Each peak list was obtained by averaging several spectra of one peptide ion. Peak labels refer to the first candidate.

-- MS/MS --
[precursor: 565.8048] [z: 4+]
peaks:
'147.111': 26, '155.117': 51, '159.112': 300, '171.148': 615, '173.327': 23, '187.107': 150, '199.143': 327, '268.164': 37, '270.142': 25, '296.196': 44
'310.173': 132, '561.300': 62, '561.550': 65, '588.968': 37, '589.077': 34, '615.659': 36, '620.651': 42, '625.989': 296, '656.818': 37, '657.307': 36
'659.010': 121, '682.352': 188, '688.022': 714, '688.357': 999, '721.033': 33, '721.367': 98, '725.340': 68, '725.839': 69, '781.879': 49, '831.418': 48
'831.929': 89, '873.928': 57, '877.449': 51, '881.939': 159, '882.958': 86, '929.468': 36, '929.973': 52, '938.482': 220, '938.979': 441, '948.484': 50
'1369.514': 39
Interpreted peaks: y1 +K (147.11), y2 +Y (310.17), y10++ (656.82), y11++ +H (725.34), y12++ +L (781.88), y13++ +V (831.42), y14++ +T (881.94), y15++ +L (938.48), y15+++ (625.99), y16+++ +V (659.01), y17+++ +S (688.02), b2 +VV (199.14), y15-H2O++ (929.47), y15-NH3++ (929.97), b3-H2O (268.16), a2 (171.15), precursor-H2O++++ (561.30), precursor-NH3++++ (561.55), int VS-CO (159.11), int VS (187.11), y17+++ isotope (688.36), y11++ isotope (725.84), y13++ isotope (831.93), y15++ isotope (938.98)
Leading candidate: VVSVLTVLHQDW[Oxidation]LNGK[Oxidation]EYK
Confidence in the match: 75%
Not ruled out: VVSVLTVLH[Oxidation]QDWLNGK[Oxidation]EYK [20%]
Too few site-determining ions to place the modification firmly.

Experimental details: MS/MS fragmentation: HCD.